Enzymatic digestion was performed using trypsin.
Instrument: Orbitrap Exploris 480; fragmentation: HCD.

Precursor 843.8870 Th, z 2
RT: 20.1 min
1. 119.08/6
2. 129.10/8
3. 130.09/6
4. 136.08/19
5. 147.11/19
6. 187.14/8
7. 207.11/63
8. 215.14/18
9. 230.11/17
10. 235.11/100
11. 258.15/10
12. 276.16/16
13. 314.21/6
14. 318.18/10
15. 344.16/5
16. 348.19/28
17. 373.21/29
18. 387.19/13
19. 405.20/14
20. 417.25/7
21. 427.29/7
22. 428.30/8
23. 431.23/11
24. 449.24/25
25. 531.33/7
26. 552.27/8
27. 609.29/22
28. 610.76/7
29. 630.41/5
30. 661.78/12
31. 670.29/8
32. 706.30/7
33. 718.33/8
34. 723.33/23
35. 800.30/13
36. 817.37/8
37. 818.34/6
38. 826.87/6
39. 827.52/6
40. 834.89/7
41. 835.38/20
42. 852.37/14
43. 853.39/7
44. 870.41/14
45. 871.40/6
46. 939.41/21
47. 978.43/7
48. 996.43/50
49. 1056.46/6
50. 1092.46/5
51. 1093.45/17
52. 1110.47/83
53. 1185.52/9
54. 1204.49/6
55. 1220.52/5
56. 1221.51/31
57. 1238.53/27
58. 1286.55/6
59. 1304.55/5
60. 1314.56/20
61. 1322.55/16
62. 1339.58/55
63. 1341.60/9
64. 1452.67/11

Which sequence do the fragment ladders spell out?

Precursor at m/z 843.8870 and 2+, hence neutral mass 1685.759 Da.

The y ions, taken from the C-terminus, build up from water plus a proton (19.018):
y1 147.11: +128.09 = K
y2 276.16: +129.05 = E
y3 405.20: +129.04 = E
y4 552.27: +147.07 = F
y5 609.29: +57.02 = G
y6 723.33: +114.04 = N
y7 852.37: +129.04 = E
y8 939.41: +87.04 = S
y9 996.43: +57.02 = G
y10 1110.47: +114.04 = N
y11 1238.53: +128.06 = Q
y12 1339.58: +101.05 = T
y13 1452.67: +113.09 = L/I
Difference between MH+ and the last y ion: 234.10 = tentatively A + Y, or F + S, or H + P, order unknown

The b ladder begins at 1.007 (a proton) and is read from the N-terminus:
b2 235.11: +234.10 = tentatively A + Y, or F + S, or H + P, order unknown
b3 348.19: +113.08 = L/I
b4 449.24: +101.05 = T

These steps get as far as <gap 234.10>LTQNGSENGFEEK, leaving the gaps open. Read L as L or I.

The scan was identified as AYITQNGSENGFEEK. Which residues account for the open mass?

234.10 Da is AY, whose residues add up to 234.100.
The whole peptide comes to 1685.753 Da, against 1685.759 measured.

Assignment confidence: 0.99
Marked peaks: 129.10: y1-H2O | 130.09: y1-NH3 | 136.08: Y immonium | 147.11: y1 | 187.14: int IT-CO | 207.11: a2 | 215.14: int IT | 230.11: int TQ | 235.11: b2 | 258.15: y2-H2O | 276.16: y2 | 344.16: int TQN | 348.19: b3 | 387.19: y3-H2O | 405.20: y3 | 431.23: b4-H2O | 449.24: b4 | 552.27: y4 | 609.29: y5 | 610.76: y11-H2O^2+ | 661.78: y12-NH3^2+ | 670.29: y12^2+ | 706.30: y6-NH3 | 718.33: y13-NH3^2+ | 723.33: y6 | 852.37: y7 | 939.41: y8 | 978.43: y9-H2O | 996.43: y9 | 1092.46: y10-H2O | 1093.45: y10-NH3 | 1110.47: y10 | 1220.52: y11-H2O | 1221.51: y11-NH3 | 1238.53: y11 | 1322.55: y12-NH3 | 1339.58: y12 | 1452.67: y13